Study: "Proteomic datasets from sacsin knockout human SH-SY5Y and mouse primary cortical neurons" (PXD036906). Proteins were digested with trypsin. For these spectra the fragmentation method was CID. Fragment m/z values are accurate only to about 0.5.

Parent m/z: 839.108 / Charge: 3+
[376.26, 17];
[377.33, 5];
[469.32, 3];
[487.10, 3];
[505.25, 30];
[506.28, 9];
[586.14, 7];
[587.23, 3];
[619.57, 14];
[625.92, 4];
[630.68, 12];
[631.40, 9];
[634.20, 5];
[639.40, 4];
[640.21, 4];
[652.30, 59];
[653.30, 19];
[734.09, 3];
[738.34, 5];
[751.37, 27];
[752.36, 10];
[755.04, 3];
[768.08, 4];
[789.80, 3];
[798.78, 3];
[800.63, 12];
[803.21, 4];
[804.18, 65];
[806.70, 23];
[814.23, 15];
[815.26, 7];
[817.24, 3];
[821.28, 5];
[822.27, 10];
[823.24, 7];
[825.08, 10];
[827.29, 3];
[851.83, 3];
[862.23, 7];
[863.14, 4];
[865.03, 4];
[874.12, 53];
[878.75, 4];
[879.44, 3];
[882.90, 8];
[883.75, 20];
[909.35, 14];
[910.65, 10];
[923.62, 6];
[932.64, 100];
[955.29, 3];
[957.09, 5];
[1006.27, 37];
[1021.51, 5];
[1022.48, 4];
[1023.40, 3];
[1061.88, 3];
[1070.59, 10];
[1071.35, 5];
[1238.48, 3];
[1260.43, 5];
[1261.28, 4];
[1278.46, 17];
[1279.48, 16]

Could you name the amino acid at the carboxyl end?
K, that is, lysine.

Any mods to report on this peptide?
Reportable modification: yes; a TMT 6/10/11-plex tag on the N-terminus, phosphorylation on S7 and a TMT 6/10/11-plex tag on K19.

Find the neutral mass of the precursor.
Taking the proton mass 1.00728 off the m/z and then multiplying by 3 gives 2514.302 Da.

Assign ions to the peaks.
- y(1), 376.26
- y(2), 505.25
- y(3), 652.30
- y(4), 751.37
- y(5), 822.27
- y(6), 909.35
- y(9)++, 619.57
- y(12)++, 768.08
- b(6), 814.23
- b(10), 1278.46
- b(13)++, 804.18
- b(15)++, 882.90
- b(16)++, 932.64
- b(17)++, 1006.27
- b(18)++, 1070.59
- y(2)-H2O, 487.10
- b(10)-H2O++, 630.68
- b(13)-H3PO4++, 755.04
- b(15)-H2O++, 874.12
- b(16)-H3PO4++, 883.75
- b(17)-H3PO4++, 957.09
- b(18)-H3PO4++, 1021.51
- prec-H3PO4+++, 806.70
- y(1) isotope, 377.33
- y(2) isotope, 506.28
- y(3) isotope, 653.30
- y(4) isotope, 752.36
- b(6) isotope, 815.26
- b(10) isotope, 1279.48

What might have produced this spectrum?
[TMT6plex]-LDADAVS[Phospho]PTVSQLSAVFEK[TMT6plex]
Conf.: confident, 98%

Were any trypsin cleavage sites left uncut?
Zero missed sites.